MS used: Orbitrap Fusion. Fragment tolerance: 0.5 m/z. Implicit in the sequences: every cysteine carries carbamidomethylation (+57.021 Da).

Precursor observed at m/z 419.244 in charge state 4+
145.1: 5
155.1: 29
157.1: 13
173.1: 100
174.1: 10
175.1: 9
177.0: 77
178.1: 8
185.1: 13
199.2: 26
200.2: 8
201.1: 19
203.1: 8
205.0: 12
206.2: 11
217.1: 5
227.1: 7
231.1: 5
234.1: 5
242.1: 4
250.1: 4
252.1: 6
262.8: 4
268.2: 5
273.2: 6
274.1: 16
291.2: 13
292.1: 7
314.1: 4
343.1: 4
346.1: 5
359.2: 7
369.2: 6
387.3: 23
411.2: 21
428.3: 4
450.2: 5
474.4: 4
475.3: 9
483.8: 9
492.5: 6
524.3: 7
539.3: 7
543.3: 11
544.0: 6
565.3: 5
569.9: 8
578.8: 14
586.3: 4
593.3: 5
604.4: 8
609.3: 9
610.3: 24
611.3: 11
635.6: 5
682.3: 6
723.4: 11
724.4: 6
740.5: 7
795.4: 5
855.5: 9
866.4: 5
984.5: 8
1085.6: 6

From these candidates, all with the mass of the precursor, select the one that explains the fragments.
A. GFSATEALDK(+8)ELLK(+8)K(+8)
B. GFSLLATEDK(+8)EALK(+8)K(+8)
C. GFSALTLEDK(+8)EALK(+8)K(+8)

(B)

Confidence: firm, 99%
Peak labels: y1 155.1, a2 177.0, b2 205.0, y2-H2O 273.2, b3-H2O 274.1, y2 291.2, y3-NH3 387.3, y7^2 428.3, y4 475.3, y8-H2O^2 483.8, y9^2 543.3, y10-H2O^2 569.9, y10^2 578.8, y5-H2O 586.3, y5 604.4, y6-NH3 723.4, y6-NH3 iso1 724.4, y6 740.5, y7 855.5, y8 984.5, y9 1085.6